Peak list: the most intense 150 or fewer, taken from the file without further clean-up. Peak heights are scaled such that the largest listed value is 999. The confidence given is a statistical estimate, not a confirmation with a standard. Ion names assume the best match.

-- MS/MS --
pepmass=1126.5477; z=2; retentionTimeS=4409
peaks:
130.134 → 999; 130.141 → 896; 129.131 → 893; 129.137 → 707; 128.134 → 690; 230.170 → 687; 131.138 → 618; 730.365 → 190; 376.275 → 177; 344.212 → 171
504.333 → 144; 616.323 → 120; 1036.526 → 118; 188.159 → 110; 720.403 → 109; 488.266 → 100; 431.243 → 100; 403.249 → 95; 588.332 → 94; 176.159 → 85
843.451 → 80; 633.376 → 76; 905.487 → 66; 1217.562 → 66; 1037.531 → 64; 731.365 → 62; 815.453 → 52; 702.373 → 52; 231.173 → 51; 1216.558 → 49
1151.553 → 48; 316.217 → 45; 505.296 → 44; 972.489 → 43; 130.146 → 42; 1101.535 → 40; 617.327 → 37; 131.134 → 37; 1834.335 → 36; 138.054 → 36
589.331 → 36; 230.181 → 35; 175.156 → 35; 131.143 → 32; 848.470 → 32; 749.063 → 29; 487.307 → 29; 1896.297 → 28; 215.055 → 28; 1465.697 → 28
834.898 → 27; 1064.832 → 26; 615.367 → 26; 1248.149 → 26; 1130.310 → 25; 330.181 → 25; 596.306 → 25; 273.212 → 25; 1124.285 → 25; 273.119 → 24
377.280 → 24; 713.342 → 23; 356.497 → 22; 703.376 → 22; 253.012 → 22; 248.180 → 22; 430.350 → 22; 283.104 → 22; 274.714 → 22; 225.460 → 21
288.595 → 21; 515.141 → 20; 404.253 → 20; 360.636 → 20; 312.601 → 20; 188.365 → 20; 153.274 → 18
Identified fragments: 128.134 is tag reporter | 129.131 is tag reporter | 129.137 is tag reporter | 130.134 is tag reporter | 130.141 is tag reporter | 130.146 is tag reporter | 131.134 is tag reporter | 131.138 is tag reporter | 131.143 is tag reporter | 230.170 is tag ion | 231.173 is tag ion 13C | 273.119 is internal-SGQ | 316.217 is a1 | 344.212 is b1 | 376.275 is y1 | 377.280 is y1 13C | 403.249 is a2 | 404.253 is a2 13C | 431.243 is b2 | 487.307 is y2-17 | 488.266 is b3 | 504.333 is y2 | 588.332 is a4 | 589.331 is a4 13C | 615.367 is y3-18 | 616.323 is b4 | 617.327 is b4 13C | 633.376 is y3 | 702.373 is a5 | 703.376 is a5 13C | 713.342 is b5-17 | 720.403 is y4 | 730.365 is b5 | 731.365 is b5 13C | 815.453 is a6 | 843.451 is b6 | 848.470 is y5 | 905.487 is y6 | 972.489 is b7 | 1036.526 is y7 | 1037.531 is y7 13C | 1101.535 is b8 | 1151.553 is y8 | 1216.558 is b9 | 1217.562 is b9 13C
Putative peptide: [TMT6plex]-NSGQNLEEDMGQSEQK[TMT6plex]
Confidence in the match: high, 99%
Not ruled out: n/a
Modifications: a TMT 6/10/11-plex tag on the N-terminus and a TMT 6/10/11-plex tag on K16; Theoretical neutral mass: 2251.0792 Da; Explained intensity: 89%; Bonds covered: 15 of 15; Protein match: GrpE protein homolog 1, mitochondrial (GRPEL1, Q9HAV7); Position in protein: 35-50

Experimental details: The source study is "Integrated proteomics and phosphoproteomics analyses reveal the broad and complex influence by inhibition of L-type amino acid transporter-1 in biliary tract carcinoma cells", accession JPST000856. organism=Homo sapiens. Sample details: strain: KKU-100; material: biliary tract cancer cells; extract: whole proteome. The protease here was trypsin. Acquisition instrument: Q Exactive.